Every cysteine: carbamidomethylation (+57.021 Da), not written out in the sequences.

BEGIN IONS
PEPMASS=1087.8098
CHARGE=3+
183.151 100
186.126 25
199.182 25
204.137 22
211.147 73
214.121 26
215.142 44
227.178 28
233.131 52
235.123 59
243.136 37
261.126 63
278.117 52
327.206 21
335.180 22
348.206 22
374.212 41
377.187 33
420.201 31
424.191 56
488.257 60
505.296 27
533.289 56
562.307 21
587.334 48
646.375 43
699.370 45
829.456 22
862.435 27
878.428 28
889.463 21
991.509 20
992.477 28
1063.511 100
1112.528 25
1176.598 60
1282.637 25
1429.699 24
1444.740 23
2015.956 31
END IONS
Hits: not identified

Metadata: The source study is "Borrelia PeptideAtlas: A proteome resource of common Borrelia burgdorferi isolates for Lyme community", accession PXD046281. Sample from Borreliella burgdorferi. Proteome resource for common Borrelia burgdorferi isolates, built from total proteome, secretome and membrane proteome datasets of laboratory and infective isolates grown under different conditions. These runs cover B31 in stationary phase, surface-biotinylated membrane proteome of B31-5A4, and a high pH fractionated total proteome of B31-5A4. Sample details: strain: B31; time: stationary phase; method: Q Exactive.